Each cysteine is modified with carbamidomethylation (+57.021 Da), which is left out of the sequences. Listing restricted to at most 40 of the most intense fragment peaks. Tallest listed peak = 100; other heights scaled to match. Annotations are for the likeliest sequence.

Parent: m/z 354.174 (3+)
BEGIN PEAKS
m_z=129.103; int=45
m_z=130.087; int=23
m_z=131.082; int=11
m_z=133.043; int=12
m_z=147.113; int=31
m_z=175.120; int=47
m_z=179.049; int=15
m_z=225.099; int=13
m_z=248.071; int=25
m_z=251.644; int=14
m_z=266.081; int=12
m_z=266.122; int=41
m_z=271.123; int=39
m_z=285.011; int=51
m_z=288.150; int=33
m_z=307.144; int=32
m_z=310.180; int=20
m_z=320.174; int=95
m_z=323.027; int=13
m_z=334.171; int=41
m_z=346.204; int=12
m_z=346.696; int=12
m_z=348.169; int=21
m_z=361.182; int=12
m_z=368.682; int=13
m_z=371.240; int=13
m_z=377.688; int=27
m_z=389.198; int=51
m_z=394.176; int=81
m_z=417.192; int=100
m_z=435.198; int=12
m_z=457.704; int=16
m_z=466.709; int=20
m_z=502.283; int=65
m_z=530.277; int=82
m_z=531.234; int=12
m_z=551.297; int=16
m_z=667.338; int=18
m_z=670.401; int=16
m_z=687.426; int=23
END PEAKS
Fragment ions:
- 147.11: y_1 +K
- 307.14: y_2 +C
- 394.18: y_3 +S
- 531.23: y_4 +H
- 266.12: y_4(2+)
- 288.15: b_2 +MR
- 417.19: b_3 +E
- 530.28: b_4 +I
- 667.34: b_5 +H
- 334.17: b_5(2+)
- 377.69: b_6(2+) +S
- 457.70: b_7(2+) +C
- 129.10: y_1-18
- 130.09: y_1-17
- 271.12: b_2-17
- 368.68: b_6-18(2+)
- 389.20: a_3
- 502.28: a_4
- 348.17: precursor-18(3+)
- 225.10: int(HS)
- 248.07: int(SC)
- 133.04: immonium C(cam)
Candidate peptides:
- MREIHSCK: 99%
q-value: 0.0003
Taxon: Homo sapiens
Neutral mass: 1059.500 Da
Specificity: one end was not made by the enzyme
Order not fixed by the main ion series: M1-R2

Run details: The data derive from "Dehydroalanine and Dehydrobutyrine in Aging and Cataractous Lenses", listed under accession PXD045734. Sample organism: Homo sapiens. The sample: material: lens fiber cells; extract: urea-insoluble fraction; lens region: inner nucleus. Digestion enzyme: trypsin. Instrument: Q Exactive (fragmentation by HCD).